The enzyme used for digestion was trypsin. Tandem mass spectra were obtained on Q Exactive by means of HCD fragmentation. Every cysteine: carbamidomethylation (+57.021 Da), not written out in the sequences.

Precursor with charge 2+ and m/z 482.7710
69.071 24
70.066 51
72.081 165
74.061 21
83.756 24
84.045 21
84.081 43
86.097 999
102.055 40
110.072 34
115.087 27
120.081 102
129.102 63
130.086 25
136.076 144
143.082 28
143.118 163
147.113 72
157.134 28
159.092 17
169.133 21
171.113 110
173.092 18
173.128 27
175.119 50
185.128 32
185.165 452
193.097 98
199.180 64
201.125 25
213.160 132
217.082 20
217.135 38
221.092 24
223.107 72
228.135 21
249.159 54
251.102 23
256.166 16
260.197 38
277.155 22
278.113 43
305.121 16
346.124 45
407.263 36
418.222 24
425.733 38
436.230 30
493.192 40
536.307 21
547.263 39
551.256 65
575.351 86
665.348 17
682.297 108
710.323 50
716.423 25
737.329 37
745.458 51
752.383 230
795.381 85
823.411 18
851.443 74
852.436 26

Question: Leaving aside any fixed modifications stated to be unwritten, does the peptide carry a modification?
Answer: Nope.

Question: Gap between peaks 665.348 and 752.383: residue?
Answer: Observed difference: 87.035. Matching residue: serine (S). Residue mass: 87.032.

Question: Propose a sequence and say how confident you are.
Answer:
* IVSEEFLK 99%

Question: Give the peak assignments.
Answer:
* 72.08 = immonium V
* 84.05 = immonium E-18
* 84.08 = immonium K-17
* 86.10 = immonium L/I
* 102.06 = immonium E
* 120.08 = immonium F
* 129.10 = y1-18
* 130.09 = y1-17
* 147.11 = y1
* 185.17 = a2
* 213.16 = b2
* 217.08 = SE internal
* 260.20 = y2
* 346.12 = SEE internal
* 407.26 = y3
* 493.19 = SEEF internal
* 536.31 = y4
* 665.35 = y5
* 752.38 = y6
* 851.44 = y7
Probable second peptide in the scan: AVIMDNFR, 2+, precursor 483.25. Ions: b2 171.11, y1 175.12, y3 436.23, y4 551.26, y5 682.30, y6 795.38